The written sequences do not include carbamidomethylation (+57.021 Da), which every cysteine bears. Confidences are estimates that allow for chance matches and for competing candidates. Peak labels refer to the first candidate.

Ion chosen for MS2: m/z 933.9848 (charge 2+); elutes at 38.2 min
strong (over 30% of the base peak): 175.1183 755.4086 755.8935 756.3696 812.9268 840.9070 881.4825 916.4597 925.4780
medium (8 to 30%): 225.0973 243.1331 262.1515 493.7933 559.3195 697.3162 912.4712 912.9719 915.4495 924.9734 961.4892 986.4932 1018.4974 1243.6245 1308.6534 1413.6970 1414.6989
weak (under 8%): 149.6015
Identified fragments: y1 (175.1183), b2 (243.1331), y2 (262.1515), y5 (559.3195), y15^2 (755.4086), y16^2 (812.9268), y9 (881.4825), precursor-H2O^2 (924.9734), precursor-NH3^2 (925.4780), b9 (986.4932), b13 (1308.6534)
Proposed peptide: IEDSTGLNRPGPAPLSSR
Assignment confidence: 90%
Modified residues: none
Error: -2.4 ppm
Bond coverage: 6 of 17
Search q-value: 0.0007
Organism: Homo sapiens
Neutral mass: 1865.955 Da
Order not fixed by the main ion series: I1-E2, S4-R9, P10-A13, P14-S16

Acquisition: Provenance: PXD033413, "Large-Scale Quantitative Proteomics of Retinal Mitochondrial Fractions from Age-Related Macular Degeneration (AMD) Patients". Organism(s): Homo sapiens. The peptides come from proteins digested with trypsin. Spectrometer: Orbitrap Fusion Lumos.